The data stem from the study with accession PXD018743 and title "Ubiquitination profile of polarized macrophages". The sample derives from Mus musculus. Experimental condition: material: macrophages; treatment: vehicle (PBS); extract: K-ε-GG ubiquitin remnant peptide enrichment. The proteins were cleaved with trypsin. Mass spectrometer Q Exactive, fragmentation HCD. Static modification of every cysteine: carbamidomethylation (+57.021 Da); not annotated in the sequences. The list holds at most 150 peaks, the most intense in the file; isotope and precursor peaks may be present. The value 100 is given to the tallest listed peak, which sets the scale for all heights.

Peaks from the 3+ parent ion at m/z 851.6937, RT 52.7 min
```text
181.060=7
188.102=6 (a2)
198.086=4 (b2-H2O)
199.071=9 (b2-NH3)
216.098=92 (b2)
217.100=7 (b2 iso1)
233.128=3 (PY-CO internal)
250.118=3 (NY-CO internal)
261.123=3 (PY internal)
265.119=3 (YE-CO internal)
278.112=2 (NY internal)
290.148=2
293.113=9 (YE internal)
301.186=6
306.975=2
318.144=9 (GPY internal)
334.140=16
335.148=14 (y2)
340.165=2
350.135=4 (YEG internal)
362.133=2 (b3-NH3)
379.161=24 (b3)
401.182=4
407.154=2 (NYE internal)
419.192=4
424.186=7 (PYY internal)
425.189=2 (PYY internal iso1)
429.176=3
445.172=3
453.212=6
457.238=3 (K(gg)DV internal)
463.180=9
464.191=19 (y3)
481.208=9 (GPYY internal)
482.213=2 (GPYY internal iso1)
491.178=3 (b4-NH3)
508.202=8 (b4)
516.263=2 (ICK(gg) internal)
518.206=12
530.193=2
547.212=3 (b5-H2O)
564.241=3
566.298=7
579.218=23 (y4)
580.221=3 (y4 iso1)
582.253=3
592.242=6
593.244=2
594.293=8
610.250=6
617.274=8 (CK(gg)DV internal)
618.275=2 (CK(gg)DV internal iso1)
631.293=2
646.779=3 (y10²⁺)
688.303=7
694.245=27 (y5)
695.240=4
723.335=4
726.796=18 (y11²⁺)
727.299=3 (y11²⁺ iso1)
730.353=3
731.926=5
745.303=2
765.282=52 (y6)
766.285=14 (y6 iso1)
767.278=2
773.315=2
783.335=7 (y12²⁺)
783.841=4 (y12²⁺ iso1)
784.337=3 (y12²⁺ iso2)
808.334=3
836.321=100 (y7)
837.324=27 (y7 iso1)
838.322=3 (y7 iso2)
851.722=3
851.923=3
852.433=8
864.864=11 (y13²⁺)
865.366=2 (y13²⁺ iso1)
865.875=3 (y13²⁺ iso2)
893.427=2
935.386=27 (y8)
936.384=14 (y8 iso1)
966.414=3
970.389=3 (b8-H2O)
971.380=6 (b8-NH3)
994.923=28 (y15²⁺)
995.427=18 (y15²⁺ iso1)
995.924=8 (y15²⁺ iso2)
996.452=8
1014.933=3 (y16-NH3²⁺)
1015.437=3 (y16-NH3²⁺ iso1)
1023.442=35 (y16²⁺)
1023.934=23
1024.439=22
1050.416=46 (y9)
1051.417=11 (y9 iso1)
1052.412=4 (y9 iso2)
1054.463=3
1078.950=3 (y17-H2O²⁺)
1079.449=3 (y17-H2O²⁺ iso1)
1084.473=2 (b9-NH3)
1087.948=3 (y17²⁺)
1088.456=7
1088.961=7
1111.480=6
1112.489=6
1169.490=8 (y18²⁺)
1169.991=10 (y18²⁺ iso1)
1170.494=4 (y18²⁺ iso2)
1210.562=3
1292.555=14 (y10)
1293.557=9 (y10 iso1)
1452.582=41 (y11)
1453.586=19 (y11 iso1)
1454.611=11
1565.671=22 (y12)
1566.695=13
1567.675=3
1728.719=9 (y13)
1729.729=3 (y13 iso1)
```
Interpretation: TNYEGPYYICK(gg)DVAADDECR
Posterior probability: 0.99
Lower-ranked matches: -
Mods: a diglycine remnant of ubiquitin on K11
Calculated monoisotopic mass: 2552.0584 Da
Cleavages seen: 16 of 19
Organism: Mus musculus
Observed mass: 2552.059 Da
Order taken from the database: T1-N2, P6-Y7, C19-R20